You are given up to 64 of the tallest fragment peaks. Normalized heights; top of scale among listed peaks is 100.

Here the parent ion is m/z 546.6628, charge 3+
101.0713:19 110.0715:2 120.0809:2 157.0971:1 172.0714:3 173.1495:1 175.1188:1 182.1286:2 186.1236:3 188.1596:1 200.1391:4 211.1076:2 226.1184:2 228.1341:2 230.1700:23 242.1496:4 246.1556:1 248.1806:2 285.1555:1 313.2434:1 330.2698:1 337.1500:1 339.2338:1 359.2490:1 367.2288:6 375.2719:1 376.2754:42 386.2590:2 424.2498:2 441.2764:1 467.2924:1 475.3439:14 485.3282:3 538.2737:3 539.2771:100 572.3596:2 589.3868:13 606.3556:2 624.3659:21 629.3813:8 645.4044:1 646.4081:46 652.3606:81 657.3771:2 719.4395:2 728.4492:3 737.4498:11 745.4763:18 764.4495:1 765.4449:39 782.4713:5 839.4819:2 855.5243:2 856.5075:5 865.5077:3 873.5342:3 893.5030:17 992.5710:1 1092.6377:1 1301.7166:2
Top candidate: [TMT6plex]-HGDIIQVGNVK[TMT6plex]
Reliability: 99%
Modified residues: a TMT 6/10/11-plex tag on the N-terminus and a TMT 6/10/11-plex tag on K11
Monoisotopic mass: 1636.9666 Da
Error: -0.0 ppm
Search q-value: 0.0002
Observed mass: 1636.967 Da
Ion assignments: [(539.2771, "b3"), (652.3606, "b4"), (646.4081, "y4"), (376.2754, "y1"), (765.4449, "b5"), (230.1700, "intact tag"), (624.3659, "a4"), (101.0713, "Imm-Q"), (745.4763, "y5"), (893.5030, "b6"), (475.3439, "y2"), (589.3868, "y3"), (737.4498, "a5"), (629.3813, "y4-17"), (367.2288, "b1"), (856.5075, "y6-17"), (242.1496, "int IQ"), (200.1391, "int QV-28"), (172.0714, "int GN"), (865.5077, "a6"), (873.5342, "y6"), (728.4492, "y5-17"), (572.3596, "y3-17"), (424.2498, "b2"), (228.1341, "int QV"), (110.0715, "Imm-H"), (339.2338, "a1"), (359.2490, "y1-17"), (157.0971, "int VG"), (285.1555, "int QVG"), (992.5710, "b7")]

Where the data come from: The sample was taken from Staphylococcus aureus. The enzyme used for digestion was trypsin. MS used: Q Exactive.